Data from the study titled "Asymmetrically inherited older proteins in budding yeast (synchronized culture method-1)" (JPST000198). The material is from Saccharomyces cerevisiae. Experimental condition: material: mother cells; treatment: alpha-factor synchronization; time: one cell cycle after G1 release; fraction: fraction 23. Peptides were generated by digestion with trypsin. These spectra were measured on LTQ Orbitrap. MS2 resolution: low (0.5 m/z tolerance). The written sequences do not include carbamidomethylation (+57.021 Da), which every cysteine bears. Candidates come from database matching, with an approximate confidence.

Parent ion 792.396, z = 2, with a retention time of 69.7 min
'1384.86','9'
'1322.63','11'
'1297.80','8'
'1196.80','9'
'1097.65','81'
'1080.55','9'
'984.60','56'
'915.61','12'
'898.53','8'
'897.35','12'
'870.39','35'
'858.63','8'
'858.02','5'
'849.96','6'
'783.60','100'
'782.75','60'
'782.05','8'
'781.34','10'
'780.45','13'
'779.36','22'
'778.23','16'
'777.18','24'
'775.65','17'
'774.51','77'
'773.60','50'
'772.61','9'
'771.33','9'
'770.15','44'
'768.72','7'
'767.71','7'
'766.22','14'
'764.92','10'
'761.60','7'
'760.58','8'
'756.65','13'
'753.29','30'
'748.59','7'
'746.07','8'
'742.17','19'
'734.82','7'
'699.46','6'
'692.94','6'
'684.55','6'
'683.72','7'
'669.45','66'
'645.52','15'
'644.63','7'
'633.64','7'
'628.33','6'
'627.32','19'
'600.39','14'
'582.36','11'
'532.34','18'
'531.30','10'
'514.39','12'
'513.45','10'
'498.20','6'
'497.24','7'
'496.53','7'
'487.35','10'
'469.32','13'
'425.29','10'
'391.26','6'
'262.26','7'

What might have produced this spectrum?
1) AQSTVLNSNPFYSR (99%)

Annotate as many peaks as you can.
{"262.26": "y2+", "425.29": "y3+", "669.45": "y5+", "870.39": "y7+", "984.60": "y8+", "1097.65": "y9+", "1196.80": "y10+", "1297.80": "y11+", "1384.86": "y12+", "692.94": "y12++", "487.35": "b5+", "600.39": "b6+", "915.61": "b9+", "1322.63": "b12+", "1080.55": "y9-NH3+", "469.32": "b5-H2O+", "582.36": "b6-H2O+"}

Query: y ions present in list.
y2, y3, y5, y7, y8, y9, y10, y11 and y12.